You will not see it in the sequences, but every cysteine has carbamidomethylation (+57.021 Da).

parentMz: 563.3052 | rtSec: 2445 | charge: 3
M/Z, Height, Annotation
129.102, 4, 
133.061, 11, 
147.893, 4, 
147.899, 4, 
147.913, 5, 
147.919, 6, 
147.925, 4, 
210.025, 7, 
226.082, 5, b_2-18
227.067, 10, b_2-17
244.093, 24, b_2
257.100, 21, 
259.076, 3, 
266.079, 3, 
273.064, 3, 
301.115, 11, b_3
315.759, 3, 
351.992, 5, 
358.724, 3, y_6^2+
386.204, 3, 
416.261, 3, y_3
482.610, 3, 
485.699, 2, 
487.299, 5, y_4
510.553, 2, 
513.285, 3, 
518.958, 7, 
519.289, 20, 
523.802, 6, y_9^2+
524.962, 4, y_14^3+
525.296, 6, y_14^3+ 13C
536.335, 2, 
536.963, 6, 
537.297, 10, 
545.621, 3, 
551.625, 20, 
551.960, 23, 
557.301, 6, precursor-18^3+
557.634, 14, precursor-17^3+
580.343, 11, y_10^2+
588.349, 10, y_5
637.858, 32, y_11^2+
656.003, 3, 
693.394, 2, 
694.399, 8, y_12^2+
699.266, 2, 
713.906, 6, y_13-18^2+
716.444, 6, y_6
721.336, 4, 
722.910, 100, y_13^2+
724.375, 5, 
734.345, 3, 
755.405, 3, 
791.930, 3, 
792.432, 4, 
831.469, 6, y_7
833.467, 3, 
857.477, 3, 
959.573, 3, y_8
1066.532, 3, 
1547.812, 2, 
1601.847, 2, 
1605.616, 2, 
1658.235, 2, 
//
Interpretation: DQGIDLSKDKTALQR, 99%
Elemental formula: C70H122N22O26
Theoretical neutral mass: 1686.8901 Da
Explained intensity: 55%
Cleavages seen: 12 of 14
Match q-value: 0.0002
Species: Dehalococcoides mccartyi
Stretches of unproven order: L13-R15

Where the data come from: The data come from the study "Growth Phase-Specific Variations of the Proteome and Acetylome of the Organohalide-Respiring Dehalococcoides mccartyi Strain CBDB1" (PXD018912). The origin of the sample is Dehalococcoides mccartyi CBDB1. Sample conditions: strain: CBDB1; material: cells; medium: carbonate-buffered synthetic medium with acetate, hydrogen and 1,2,3-trichlorobenzene. Proteolytic enzyme: trypsin.